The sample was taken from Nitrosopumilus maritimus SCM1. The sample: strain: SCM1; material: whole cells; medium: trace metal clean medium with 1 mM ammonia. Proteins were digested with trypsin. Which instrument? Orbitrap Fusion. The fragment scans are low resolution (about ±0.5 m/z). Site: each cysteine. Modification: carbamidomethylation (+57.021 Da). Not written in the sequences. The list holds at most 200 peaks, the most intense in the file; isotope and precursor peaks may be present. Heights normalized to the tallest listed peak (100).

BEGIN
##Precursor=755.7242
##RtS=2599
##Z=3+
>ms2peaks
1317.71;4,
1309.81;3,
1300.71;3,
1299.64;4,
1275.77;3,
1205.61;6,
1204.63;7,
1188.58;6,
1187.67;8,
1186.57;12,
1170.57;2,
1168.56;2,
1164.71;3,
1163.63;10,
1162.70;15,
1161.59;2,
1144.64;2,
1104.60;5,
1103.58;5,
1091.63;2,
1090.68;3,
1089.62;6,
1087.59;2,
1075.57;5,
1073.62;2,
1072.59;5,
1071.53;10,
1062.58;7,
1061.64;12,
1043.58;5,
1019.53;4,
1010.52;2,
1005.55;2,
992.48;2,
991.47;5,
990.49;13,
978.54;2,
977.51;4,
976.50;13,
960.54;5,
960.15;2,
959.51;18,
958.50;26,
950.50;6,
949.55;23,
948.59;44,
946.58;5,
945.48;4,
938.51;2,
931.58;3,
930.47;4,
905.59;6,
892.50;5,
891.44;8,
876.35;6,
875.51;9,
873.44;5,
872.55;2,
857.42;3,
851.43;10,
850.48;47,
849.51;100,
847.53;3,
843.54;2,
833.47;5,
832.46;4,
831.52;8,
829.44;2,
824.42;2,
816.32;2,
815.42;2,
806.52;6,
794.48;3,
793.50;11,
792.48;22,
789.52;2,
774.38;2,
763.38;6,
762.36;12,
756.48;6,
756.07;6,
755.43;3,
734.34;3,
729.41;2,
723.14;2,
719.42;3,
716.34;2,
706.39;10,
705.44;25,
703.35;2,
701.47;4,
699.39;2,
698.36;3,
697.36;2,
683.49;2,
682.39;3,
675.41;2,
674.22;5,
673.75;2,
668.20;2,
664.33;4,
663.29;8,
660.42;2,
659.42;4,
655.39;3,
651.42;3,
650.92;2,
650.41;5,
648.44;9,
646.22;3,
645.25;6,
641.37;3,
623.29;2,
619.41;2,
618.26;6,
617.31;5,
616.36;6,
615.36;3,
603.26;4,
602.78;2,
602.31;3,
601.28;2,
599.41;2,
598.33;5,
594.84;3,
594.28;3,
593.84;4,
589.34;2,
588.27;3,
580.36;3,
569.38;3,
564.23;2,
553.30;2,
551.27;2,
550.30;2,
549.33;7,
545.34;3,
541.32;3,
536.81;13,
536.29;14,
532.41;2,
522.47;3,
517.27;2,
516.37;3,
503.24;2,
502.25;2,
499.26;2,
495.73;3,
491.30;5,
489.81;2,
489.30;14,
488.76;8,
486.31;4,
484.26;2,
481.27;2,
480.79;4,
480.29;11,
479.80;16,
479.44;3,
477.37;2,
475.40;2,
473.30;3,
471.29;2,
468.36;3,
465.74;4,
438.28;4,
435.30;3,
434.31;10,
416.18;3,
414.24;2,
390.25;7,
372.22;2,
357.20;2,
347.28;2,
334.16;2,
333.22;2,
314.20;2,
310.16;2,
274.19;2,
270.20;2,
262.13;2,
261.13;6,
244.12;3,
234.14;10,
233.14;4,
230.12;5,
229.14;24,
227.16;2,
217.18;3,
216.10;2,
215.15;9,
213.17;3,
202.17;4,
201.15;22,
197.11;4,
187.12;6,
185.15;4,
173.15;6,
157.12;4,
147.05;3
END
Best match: VEPYETGDVLTLVGSGVDTVSK
Confidence: 0.99
Mods: none; Calculated mass: 2264.1424 Da; Intensity explained: 45%; Backbone bonds with an ion: 17 of 21; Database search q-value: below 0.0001; From protein: Uncharacterized protein (Nmar_1328, A9A2I5); Residues: 396-417; Organism: Nitrosopumilus maritimus; Measured neutral mass: 2264.151 Da; Order not shown by the fragments: V1-E2, P3-Y4, G7-D8, S21-K22
Fragment matches: a2 at 201.15, b2 at 229.14, y2 at 234.14, y3 at 333.22, y4 at 434.31, y4 13C at 435.30, b4 at 489.30, y5 at 549.33, y5 13C at 550.30, b5 at 618.26, b5 13C at 619.41, y6 at 648.44, y7 at 705.44, y7 13C at 706.39, b6 at 719.42, y8 at 792.48, y8 13C at 793.50, y9-H2O at 831.52, y9 at 849.51, y9 13C at 850.48, b8 at 891.44, b8 13C at 892.50, y10 at 948.59, y10 13C at 949.55, b9 at 990.49, b9 13C at 991.47, y11 at 1061.64, y11 13C at 1062.58, b10 at 1103.58, b10 13C at 1104.60, y12 at 1162.70, y12 13C at 1163.63, b11-H2O at 1186.57, b11-H2O 13C at 1187.67, b11 at 1204.63, b11 13C at 1205.61, y13 at 1275.77, b12 at 1317.71